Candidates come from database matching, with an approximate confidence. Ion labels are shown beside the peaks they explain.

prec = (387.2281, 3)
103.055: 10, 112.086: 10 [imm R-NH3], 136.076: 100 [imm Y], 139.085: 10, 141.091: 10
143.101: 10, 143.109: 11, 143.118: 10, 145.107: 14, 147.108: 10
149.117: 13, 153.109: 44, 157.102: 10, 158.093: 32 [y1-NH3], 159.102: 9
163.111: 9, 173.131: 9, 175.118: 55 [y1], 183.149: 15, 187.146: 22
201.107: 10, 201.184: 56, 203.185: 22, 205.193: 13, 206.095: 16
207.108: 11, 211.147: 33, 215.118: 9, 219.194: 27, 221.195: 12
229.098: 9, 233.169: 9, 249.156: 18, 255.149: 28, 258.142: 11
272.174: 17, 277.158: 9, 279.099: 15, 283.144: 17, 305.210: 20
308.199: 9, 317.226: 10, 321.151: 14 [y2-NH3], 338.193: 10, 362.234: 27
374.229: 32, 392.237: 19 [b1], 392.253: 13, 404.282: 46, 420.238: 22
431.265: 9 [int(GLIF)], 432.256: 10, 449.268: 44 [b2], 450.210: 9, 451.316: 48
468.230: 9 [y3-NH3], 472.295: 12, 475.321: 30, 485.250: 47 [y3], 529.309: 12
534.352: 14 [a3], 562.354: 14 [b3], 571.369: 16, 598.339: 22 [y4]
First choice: [+304.2054]-SGLIFYR (strong, 95%)
Calculated monoisotopic mass: 1158.6704 Da; Mass error: -6.8 ppm; Matched intensity: 31%; Backbone bonds with an ion: 5 of 6; Protein's organism: Felis catus; Residues the ladder does not order: F5-Y6

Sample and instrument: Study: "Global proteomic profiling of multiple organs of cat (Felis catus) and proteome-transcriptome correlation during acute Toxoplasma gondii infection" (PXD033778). The sample is from Felis catus. Recorded for this sample: time: 7 days post-infection. Cleaved with trypsin. Instrument | TripleTOF 5600.